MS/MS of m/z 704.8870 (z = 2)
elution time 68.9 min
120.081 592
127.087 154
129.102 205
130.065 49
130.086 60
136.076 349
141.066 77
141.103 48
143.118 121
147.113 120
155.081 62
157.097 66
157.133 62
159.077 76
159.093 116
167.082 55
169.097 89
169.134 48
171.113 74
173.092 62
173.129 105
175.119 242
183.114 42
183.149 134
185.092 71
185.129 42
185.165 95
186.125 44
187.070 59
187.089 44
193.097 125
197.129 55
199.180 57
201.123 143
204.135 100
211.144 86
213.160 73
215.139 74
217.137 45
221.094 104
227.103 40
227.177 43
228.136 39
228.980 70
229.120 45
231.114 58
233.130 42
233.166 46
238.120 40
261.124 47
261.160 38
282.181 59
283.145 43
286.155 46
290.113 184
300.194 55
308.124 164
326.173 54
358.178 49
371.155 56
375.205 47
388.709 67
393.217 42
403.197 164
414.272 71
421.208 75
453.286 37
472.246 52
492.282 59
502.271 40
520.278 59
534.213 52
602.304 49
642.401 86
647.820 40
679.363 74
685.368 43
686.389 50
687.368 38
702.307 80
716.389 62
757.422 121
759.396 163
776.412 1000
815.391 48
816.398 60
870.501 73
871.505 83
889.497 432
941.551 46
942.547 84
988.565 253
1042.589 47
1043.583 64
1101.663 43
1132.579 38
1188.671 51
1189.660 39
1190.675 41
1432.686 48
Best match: GYSLVIPPYMLR, 99%
Modifications: none
Chemical formula: C67H105N15O16S
Error: +0.7 ppm
Intensity explained: 39%
Backbone bonds with an ion: 7 of 11
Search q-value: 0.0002
Observed mass: 1407.759 Da
Stretches of unproven order: G1-Y2, P8-L11
Explained peaks: 175.119 = y(1) +R, 679.363 = y(5), 776.412 = y(6) +P, 388.709 = y(6)++, 889.497 = y(7) +I, 988.565 = y(8) +V, 1188.671 = y(10) +SL, 221.094 = b(2) +GY, 308.124 = b(3) +S, 421.208 = b(4) +L, 520.278 = b(5) +V, 290.113 = b(3)-H2O, 403.197 = b(4)-H2O, 502.271 = b(5)-H2O, 193.097 = a(2), 393.217 = a(4), 492.282 = a(5), 282.181 = internal SLV-H2O, 300.194 = internal SLV, 358.178 = internal PPY, 602.304 = internal PPYML, 136.076 = Imm-Y

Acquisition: Sample details: organism: Metallosphaera javensis; material: whole cells; treatment: none (host monoculture). The proteins had been digested by trypsin. Data were collected with HCD fragmentation on Orbitrap Exploris 480.